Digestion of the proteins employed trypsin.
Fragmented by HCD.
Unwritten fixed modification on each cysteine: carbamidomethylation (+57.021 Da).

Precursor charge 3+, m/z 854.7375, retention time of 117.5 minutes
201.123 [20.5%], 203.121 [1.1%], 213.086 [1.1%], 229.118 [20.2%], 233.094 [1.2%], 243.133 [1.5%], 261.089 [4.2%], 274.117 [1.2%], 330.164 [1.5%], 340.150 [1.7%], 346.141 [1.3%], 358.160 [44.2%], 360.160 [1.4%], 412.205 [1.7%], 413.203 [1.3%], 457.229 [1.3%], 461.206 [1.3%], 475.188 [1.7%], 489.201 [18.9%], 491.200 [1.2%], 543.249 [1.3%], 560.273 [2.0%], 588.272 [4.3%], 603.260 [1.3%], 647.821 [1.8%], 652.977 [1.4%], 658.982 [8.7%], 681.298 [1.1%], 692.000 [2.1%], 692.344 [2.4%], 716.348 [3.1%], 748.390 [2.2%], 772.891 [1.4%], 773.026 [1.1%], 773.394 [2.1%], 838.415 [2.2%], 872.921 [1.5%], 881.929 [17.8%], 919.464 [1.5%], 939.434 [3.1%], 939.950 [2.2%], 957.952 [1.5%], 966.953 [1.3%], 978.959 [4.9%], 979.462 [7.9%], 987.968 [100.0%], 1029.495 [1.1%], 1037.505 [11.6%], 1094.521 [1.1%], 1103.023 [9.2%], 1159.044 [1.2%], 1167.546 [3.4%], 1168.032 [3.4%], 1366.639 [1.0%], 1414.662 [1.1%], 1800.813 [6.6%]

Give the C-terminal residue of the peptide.
R, that is, arginine.

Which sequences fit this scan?
DLEMVPDSMLHSSSERPTFIDR - very high, 99%

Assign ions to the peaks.
y6 748.390
y11^2 647.821
y12^2 716.348
y13^2 772.891
y14^2 838.415
y15^2 881.929
y16^2 939.434
y17^2 987.968
y18^2 1037.505
y19^2 1103.023
y20^2 1167.546
b2 229.118
b3 358.160
b4 489.201
b5 588.272
y12-NH3 1414.662
y15-H2O^2 872.921
y17-H2O^2 978.959
y17-NH3^2 979.462
y19-NH3^2 1094.521
y20-NH3^2 1159.044
b3-H2O 340.150
a2 201.123
a3 330.164
a4 461.206
a5 560.273
int PD 213.086
int EM-CO 233.094
int LE 243.133
int EM 261.089
int EMV 360.160
int PDSMLH 681.298
y13^2+i 773.394